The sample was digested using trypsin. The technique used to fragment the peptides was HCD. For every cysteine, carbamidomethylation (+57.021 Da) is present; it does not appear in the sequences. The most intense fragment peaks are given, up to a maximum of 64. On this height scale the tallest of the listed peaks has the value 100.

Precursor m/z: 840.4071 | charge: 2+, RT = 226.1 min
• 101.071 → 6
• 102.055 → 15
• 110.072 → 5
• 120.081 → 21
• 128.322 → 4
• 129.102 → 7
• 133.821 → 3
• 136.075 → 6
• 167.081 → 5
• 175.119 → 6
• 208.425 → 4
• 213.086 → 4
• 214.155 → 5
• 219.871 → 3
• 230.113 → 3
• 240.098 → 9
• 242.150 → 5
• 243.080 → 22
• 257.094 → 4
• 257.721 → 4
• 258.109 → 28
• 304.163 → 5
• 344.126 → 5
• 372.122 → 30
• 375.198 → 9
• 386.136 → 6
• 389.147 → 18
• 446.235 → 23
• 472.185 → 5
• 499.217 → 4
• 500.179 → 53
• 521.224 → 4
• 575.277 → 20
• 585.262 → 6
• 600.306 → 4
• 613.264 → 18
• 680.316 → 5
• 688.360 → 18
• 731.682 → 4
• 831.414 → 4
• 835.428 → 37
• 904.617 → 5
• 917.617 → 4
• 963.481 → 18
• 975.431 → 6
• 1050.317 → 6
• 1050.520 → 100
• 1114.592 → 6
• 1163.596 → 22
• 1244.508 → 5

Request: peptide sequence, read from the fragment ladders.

The precursor's neutral mass is 1678.800 Da, given m/z 840.4071 and charge 2+.

y series (read from the C-terminus; start 19.018, water plus a proton):
y1 175.119: +156.101 = R
y2 304.163: +129.044 = E
y3 375.198: +71.035 = A
y4 446.235: +71.037 = A
y5 575.277: +129.042 = a gap consistent with E
y6 688.360: +113.083 = L/I
y7 835.428: +147.068 = F
y8 963.481: +128.053 = Q
y9 1050.520: +87.039 = S
y10 1163.596: +113.076 = L/I
Gap from the last y ion to MH+: 516.21 = an unresolved gap

Partial sequence: <516.21>LSQFL<129.042>AAER. Mass does not tell L from I, so L stands for either.

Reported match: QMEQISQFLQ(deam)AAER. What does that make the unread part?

Gap 516.21 -> QMEQ (516.200)
Gap 129.042 -> Q(deam) (129.043)
Calculated mass 1678.798 Da; observed 1678.800 Da.

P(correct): 99%
Peak annotations: 175.119 y1, 304.163 y2, 375.198 y3, 446.235 y4, 575.277 y5, 688.360 y6, 835.428 y7, 963.481 y8, 1050.520 y9, 1163.596 y10, 389.147 b3, 243.080 b2-NH3, 372.122 b3-NH3, 500.179 b4-NH3, 613.264 b5-NH3, 101.071 a1, 214.155 QI-CO internal, 230.113 EQ-CO internal, 240.098 EQ-H2O internal, 242.150 QI internal, 258.109 EQ internal, 102.055 immonium E, 120.081 immonium F